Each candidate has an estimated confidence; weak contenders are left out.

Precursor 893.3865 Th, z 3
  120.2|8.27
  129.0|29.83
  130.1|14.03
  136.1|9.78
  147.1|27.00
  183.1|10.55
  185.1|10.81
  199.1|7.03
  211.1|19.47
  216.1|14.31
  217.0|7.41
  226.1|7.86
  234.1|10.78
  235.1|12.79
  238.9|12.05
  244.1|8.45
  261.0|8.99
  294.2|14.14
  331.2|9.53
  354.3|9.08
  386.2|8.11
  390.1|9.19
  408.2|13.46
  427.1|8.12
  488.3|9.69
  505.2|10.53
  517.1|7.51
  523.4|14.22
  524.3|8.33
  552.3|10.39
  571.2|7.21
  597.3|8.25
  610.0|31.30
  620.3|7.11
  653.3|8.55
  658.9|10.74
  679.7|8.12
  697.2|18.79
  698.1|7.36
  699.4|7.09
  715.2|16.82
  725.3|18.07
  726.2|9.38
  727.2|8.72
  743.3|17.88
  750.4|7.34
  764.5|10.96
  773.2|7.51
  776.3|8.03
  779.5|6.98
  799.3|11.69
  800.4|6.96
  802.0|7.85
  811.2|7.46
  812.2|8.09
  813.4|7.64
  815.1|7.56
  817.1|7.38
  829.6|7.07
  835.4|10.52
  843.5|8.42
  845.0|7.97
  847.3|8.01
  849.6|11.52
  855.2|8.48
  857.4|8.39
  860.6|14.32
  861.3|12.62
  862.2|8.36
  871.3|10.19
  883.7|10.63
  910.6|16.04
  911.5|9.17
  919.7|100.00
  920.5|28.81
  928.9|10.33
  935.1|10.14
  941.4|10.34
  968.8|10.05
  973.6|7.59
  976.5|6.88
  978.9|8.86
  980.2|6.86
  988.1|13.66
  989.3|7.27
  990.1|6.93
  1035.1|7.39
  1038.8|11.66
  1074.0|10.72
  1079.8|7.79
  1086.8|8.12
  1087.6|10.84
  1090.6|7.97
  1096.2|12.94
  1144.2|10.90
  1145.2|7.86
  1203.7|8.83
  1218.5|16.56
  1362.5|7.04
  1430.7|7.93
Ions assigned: {"147.1": "y1 +K", "294.2": "y2 +F", "408.2": "y3 +N", "523.4": "y4 +D", "658.9": "y10++", "1087.6": "y17++", "390.1": "b4", "743.3": "b7 +DTH", "1362.5": "b12", "817.1": "b14++ +NR", "620.3": "y5-H2O", "835.4": "y7-H3PO4", "610.0": "y10-H3PO4++", "988.1": "y16-H3PO4++", "1096.2": "y18-H3PO4++", "1203.7": "y20-H3PO4++", "1144.2": "b20-H3PO4++", "505.2": "b5 or y4-H2O", "919.7": "y15-H3PO4++ or y14++", "120.2": "immonium F", "136.1": "immonium Y"}
Call: SSNTDTHPLMYDNRLS[Phospho]QDDNFK - near certain
Mods: phosphorylation on S16 | Molecular formula: C108H165N32O44PS | Mass error: +9.7 ppm | Bond coverage: 9 of 21 | Neutral mass: 2677.138 Da

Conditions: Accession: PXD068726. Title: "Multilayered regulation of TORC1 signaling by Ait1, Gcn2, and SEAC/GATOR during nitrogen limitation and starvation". Organism: Saccharomyces cerevisiae. The protein sample was treated with trypsin for digestion. Instrument: Orbitrap Fusion Lumos. Low-resolution MS/MS; allow 0.5 m/z on fragment masses.